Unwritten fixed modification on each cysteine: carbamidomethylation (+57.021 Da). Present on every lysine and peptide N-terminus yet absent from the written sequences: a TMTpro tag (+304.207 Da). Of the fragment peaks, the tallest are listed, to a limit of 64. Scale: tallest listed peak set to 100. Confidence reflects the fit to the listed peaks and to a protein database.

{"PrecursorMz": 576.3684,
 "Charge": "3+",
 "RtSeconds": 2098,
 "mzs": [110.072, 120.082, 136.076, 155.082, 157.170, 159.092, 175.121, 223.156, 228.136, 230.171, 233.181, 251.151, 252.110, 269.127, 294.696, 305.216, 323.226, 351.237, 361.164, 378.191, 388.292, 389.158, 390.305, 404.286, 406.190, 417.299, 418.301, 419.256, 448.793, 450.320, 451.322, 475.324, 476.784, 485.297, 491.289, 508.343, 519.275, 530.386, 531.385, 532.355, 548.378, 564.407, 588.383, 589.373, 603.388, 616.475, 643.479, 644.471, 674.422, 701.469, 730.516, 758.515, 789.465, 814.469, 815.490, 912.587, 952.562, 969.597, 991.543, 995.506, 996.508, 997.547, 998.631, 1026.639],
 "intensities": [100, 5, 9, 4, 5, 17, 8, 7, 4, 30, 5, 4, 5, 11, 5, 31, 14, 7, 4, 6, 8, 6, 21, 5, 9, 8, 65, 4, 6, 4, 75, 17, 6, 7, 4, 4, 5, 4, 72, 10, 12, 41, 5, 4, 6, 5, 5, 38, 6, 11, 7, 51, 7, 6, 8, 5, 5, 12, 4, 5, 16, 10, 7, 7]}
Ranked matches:
1) ILINPGNHLK [99%]
Mods: only the fixed ones | Calculated monoisotopic mass: 1726.0751 Da | Error: +4.8 ppm | Intensity explained: 67% | Backbone bonds with an ion: 8 of 9 | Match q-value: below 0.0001 | Protein: Calcium-activated potassium channel subunit alpha-1 (Kcnma1, Q08460) | Protein positions: 648-657 | Precursor neutral mass: 1726.083 Da | Residues whose order the peaks leave open: P5-G6
Peaks accounted for: H immonium = 110.072, int. PG = 155.082, int. HL-CO = 223.156, int. IN = 228.136, int. HL = 251.151, int. NH = 252.110, int. NPG = 269.127, cleaved tag = 305.216, y3++ = 351.237, a1+ = 390.305, b1+ = 418.301, y1+ = 451.322, y6-NH3++ = 476.784, y6++ = 485.297, b2+ = 531.385, y2+ = 564.407, a3+ = 616.475, b3+ = 644.471, y3+ = 701.469, a4+ = 730.516, b4+ = 758.515, b6+ = 912.587, y6-NH3+ = 952.562, y6+ = 969.597, a7+ = 998.631, b7+ = 1026.639

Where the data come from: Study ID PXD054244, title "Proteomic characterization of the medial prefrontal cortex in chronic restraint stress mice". The analysed material came from Mus musculus. Proteolysis: trypsin. The measurements were made on Orbitrap Fusion Lumos.